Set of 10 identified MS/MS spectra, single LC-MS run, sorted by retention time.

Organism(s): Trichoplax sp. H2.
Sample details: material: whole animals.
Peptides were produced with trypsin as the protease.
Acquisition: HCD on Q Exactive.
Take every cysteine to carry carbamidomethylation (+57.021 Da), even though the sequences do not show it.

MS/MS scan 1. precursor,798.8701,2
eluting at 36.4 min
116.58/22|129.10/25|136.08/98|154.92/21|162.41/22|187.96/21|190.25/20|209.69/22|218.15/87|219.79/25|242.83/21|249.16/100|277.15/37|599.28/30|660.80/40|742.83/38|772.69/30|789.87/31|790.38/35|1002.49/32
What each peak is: {"129.10": "y1-18", "136.08": "Y immonium", "218.15": "y2", "249.16": "a2", "277.15": "b2", "599.28": "y5", "660.80": "y12(2+)", "789.87": "prec-18(2+)", "790.38": "prec-18(2+) isotope", "1002.49": "y9"}
Peptide call: LYGTCSTSKHEDAK - fairly confident
From protein: Enoyl reductase (ER) domain-containing protein (TRIADDRAFT_13142, B3S5H8)

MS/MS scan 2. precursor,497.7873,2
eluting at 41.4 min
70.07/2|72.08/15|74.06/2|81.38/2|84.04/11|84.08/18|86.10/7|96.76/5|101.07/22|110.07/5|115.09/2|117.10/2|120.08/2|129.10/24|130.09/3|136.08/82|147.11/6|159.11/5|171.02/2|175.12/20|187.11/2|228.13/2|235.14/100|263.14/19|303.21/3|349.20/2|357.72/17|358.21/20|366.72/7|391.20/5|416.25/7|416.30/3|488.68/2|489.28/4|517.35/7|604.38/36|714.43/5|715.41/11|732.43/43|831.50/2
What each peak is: {"72.08": "V immonium", "74.06": "T immonium", "84.04": "Q-17 immonium", "84.08": "K-17 immonium", "86.10": "L/I immonium", "101.07": "Q immonium", "136.08": "Y immonium", "175.12": "y1", "228.13": "internal-VQ", "235.14": "a2", "263.14": "b2", "303.21": "y2", "357.72": "y6-18(2+)", "358.21": "y6-17(2+)", "366.72": "y6(2+)", "391.20": "b3", "416.25": "y7(2+)", "416.30": "y3", "489.28": "prec-17(2+)", "517.35": "y4", "604.38": "y5", "714.43": "y6-18", "715.41": "y6-17", "732.43": "y6", "831.50": "y7"}
Peptide call: YVQSTLKR - confident
From protein: Uncharacterized protein (TRIADDRAFT_20501, B3RN78)

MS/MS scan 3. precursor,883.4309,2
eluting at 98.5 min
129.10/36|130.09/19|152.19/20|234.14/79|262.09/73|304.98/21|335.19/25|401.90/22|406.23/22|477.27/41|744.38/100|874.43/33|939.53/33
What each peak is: {"129.10": "y1-18", "130.09": "y1-17", "234.14": "y2", "262.09": "b2", "335.19": "y3", "406.23": "y4", "477.27": "y5", "744.38": "y13-17(2+)", "874.43": "prec-18(2+)"}
Peptide call: TCQQTWDKLQAATSK - fairly confident
From protein: V-type proton ATPase subunit C (TRIADDRAFT_19844, B3RKI5)

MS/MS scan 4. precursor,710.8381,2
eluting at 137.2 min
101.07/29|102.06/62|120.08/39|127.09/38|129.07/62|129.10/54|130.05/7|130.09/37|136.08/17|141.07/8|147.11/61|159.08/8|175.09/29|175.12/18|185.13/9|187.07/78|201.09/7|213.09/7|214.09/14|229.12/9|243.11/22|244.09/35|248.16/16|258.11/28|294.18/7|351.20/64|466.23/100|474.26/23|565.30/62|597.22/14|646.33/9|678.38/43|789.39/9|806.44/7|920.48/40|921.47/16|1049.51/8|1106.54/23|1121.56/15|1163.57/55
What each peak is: {"101.07": "a2", "102.06": "E immonium", "120.08": "F immonium", "129.07": "b2", "129.10": "y1-18", "130.09": "y1-17", "147.11": "y1", "159.08": "internal-GE-28", "187.07": "internal-GE", "243.11": "internal-NQ", "244.09": "internal-EN", "258.11": "b3", "294.18": "y2", "351.20": "y3", "466.23": "y4", "565.30": "y5", "597.22": "b7-18", "678.38": "y6", "806.44": "y7", "920.48": "y8", "1049.51": "y9", "1106.54": "y10", "1163.57": "y11"}
Peptide call: AGEGGENQLVDGFK - confident
From protein: Gamma-butyrobetaine dioxygenase (TRIADDRAFT_25346, B3RYG1)

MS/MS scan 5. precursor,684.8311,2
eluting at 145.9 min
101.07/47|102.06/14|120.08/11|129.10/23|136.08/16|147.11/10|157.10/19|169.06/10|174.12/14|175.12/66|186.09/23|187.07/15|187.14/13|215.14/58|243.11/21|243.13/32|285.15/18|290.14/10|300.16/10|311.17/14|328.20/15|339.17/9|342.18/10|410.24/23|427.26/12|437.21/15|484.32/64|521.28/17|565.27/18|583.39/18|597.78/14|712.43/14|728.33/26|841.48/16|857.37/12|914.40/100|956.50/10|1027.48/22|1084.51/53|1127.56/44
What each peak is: {"101.07": "Q immonium", "102.06": "E immonium", "120.08": "F immonium", "129.10": "a2", "136.08": "Y immonium", "157.10": "b2", "169.06": "internal-GE-18", "175.12": "y1", "186.09": "internal-GQ", "187.07": "internal-GE", "243.11": "internal-GQG", "285.15": "b3", "290.14": "y2", "342.18": "b4", "437.21": "y3", "565.27": "y4", "597.78": "y10-18(2+)", "728.33": "y5", "857.37": "y6", "914.40": "y7", "1027.48": "y8", "1084.51": "y9"}
Peptide call: VGQGLGEYQFDR - confident
From protein: Ferritin (TRIADDRAFT_37648, B3RTK1)
Another precursor seems to contribute: IEGNDEEVPLVR, charge 2, m/z 685.35; its peaks: b2 243.13, b3 300.16, y4 484.32, y5 583.39, y6 712.43, y7 841.48, y8 956.50, y10 1127.56

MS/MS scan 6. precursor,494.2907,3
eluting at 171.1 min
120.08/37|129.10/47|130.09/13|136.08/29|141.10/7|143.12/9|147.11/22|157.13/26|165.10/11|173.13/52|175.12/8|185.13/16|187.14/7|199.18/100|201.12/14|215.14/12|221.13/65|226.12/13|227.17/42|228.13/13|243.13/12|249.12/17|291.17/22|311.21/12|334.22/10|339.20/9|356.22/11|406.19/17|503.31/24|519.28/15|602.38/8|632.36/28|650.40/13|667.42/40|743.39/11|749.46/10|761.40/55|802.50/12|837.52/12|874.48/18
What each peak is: {"120.08": "F immonium", "129.10": "y1-18", "130.09": "y1-17", "147.11": "y1", "221.13": "a2", "226.12": "internal-PAG", "249.12": "b2", "334.22": "y6(2+)", "339.20": "internal-PAGL", "503.31": "y10(2+)", "650.40": "y6-17", "667.42": "y6", "837.52": "y8"}
Peptide call: TFINPAGLPGRPLK - fairly confident
From protein: glutamate carboxypeptidase II (TRIADDRAFT_64334, B3SAI0)

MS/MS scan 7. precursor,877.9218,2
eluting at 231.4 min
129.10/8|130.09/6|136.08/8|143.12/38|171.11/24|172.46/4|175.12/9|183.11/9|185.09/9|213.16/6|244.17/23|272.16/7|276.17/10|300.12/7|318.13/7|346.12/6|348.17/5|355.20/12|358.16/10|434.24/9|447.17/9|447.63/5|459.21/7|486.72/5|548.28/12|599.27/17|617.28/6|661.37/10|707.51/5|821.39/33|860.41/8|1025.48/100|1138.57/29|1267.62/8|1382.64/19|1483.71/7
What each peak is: {"143.12": "a2", "171.11": "b2", "175.12": "y1", "244.17": "a3", "272.16": "b3", "276.17": "y2", "300.12": "internal-TTD-18", "318.13": "internal-TTD", "346.12": "internal-TDE", "355.20": "b4-18", "358.16": "internal-DEL", "434.24": "y4", "447.17": "internal-TTDE", "459.21": "internal-TDEL", "548.28": "y5", "599.27": "b6-18", "617.28": "b6", "661.37": "y6", "821.39": "y7", "860.41": "y8-18", "1025.48": "y9", "1138.57": "y10", "1267.62": "y11", "1382.64": "y12", "1483.71": "y13"}
Peptide call: AVTTDELFGCINSATR - confident
From protein: AAA+ ATPase domain-containing protein (TRIADDRAFT_20411, B3RPT9)

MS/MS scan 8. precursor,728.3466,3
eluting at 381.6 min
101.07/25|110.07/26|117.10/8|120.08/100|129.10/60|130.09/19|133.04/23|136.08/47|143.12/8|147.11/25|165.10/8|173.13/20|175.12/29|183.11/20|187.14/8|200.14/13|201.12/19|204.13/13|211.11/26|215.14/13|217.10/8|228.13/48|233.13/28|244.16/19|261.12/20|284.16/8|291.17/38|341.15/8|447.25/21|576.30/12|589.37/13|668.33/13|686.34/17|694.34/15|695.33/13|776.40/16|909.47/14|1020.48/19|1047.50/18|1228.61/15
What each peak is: {"101.07": "a1", "120.08": "F immonium", "129.10": "y1-18", "130.09": "y1-17", "133.04": "C(cam) immonium", "147.11": "y1", "204.13": "y2", "291.17": "y3", "447.25": "y5", "576.30": "y6", "668.33": "b7-18", "686.34": "b7", "776.40": "y8", "1020.48": "y10"}
Peptide call: QGAQTSIFCAVDESLEGVSGK - fairly confident
From protein: Retinol dehydrogenase 13 (TRIADDRAFT_37121, B3RKK3)

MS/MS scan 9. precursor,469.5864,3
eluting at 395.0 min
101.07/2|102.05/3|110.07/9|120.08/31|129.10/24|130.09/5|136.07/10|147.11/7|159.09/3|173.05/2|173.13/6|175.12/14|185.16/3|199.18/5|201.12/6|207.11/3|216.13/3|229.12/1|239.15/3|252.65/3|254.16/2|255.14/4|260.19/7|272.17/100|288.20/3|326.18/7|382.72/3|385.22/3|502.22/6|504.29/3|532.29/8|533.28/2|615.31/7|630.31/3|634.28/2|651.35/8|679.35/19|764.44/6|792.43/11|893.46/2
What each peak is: {"102.05": "E immonium", "120.08": "b2-17(2+)", "175.12": "y1", "201.12": "internal-LD-28", "229.12": "internal-LD", "239.15": "b2-17", "254.16": "y2-18", "255.14": "y2-17", "272.17": "y2", "385.22": "b3", "502.22": "y4", "504.29": "a4", "532.29": "b4", "615.31": "y5", "651.35": "a5", "679.35": "b5", "764.44": "a6", "792.43": "b6"}
Peptide call: VREFFLLDDPR - confident
From protein: Non-specific serine/threonine protein kinase (TRIADDRAFT_27989, B3S191)

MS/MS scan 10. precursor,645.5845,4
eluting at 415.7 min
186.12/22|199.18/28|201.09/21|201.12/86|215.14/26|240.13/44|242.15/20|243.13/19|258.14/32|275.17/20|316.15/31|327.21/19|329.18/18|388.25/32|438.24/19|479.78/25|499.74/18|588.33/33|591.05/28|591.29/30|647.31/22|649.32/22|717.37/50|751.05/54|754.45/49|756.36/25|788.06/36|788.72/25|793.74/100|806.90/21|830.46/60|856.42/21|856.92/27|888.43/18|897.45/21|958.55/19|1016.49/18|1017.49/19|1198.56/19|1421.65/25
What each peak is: {"201.09": "internal-EA", "201.12": "b2", "215.14": "internal-LE-28", "242.15": "internal-LQ", "243.13": "internal-LE", "258.14": "y2-17", "275.17": "y2", "329.18": "b3", "388.25": "y3", "479.78": "y8(2+)", "588.33": "y5", "717.37": "y6", "751.05": "y19(3+)", "793.74": "y20(3+)", "830.46": "y7", "958.55": "y8"}
Peptide call: SLQAVRPAFMDEFEKLEAELQK - fairly confident
From protein: Clusterin-associated protein 1 (TRIADDRAFT_20699, B3RPP2)